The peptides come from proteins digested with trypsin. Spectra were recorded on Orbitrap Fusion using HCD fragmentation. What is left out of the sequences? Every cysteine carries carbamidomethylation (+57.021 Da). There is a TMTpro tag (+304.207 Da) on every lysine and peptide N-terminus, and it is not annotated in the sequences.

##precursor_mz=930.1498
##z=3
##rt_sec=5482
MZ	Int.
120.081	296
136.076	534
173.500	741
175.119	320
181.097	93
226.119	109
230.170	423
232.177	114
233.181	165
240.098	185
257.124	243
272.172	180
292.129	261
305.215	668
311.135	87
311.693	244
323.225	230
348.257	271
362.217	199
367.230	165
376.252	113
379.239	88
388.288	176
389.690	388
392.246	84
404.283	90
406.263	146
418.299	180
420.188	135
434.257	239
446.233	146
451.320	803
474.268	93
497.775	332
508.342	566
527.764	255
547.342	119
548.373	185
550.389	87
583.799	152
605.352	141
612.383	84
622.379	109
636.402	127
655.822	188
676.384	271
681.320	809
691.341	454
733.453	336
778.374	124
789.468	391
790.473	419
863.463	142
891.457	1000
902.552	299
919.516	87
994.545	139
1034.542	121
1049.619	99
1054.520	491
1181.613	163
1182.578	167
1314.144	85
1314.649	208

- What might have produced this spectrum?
  TCDPLYQQALLFDEGPQGK (prob. 99%)

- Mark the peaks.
  - 120.081: imm F
- 136.076: imm Y
- 305.215: whole tag
- 367.230: y(4) 2+
- 406.263: b(1)
- 420.188: int(YQQ)
- 451.320: y(1)
- 508.342: y(2)
- 636.402: y(3)
- 681.320: b(3)
- 733.453: y(4)
- 778.374: b(4)
- 790.473: y(5)
- 863.463: a(5)
- 891.457: b(5)
- 919.516: y(6)
- 1034.542: y(7)
- 1054.520: b(6)
- 1181.613: y(8)
- 1182.578: b(7)
Likely interfering peptide: ELELLFGCQVEGDAAETPPRPR, charge 3, m/z 930.15; its peaks: y(1) 175.119, y(2) 272.172, b(2) 547.342, y(5) 622.379, b(3) 676.384, b(4) 789.468, b(5) 902.552, y(9) 994.545, b(6) 1049.619